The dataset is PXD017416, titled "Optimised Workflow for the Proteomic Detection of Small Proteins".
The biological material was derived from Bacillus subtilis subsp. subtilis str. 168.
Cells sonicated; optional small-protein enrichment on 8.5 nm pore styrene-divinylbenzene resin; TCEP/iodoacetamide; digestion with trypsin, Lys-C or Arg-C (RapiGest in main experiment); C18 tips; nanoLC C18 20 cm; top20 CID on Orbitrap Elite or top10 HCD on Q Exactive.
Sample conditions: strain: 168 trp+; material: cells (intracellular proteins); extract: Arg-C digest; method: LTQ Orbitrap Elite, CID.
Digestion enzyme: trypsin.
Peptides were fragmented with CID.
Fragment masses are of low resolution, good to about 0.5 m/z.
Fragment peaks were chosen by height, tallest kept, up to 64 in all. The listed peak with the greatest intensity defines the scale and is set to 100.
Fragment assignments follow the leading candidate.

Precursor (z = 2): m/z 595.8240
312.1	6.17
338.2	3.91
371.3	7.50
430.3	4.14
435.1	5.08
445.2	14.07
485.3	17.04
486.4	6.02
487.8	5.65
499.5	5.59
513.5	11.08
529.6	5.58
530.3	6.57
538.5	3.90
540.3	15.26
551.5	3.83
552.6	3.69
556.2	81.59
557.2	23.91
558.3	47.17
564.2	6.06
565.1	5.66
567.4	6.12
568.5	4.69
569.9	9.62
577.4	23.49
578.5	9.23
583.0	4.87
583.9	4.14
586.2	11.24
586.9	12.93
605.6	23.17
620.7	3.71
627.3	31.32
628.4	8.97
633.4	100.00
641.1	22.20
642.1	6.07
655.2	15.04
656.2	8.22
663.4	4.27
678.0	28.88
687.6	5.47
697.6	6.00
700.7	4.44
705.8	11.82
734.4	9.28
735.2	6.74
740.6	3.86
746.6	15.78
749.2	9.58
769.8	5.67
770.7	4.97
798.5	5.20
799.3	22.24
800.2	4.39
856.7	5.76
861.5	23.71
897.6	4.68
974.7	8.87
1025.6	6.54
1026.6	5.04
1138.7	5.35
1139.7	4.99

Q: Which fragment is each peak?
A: y5 = 633.4; b5 = 558.3; a6 = 627.3; y7 = 861.5; y6 = 746.6; b5-H2O = 540.3; b4 = 445.2; prec-H2O^2+ = 586.9; y8 = 974.7; a5 = 530.3; y8^2+ = 487.8; y9^2+ = 538.5

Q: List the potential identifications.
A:
  DTLDIPTFLR - 0.99

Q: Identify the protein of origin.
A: Cell division protein FtsZ (ftsZ, P17865), residues 367 to 376.

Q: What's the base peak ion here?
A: Ion: y5. m/z: 633.4. Corresponds to the last 5 residues (PTFLR), charge 1+.

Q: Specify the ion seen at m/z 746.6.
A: Assignment for m/z 746.6: y6, i.e. the last 6 residues (IPTFLR), charge 1+.

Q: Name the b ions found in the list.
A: b4 and b5.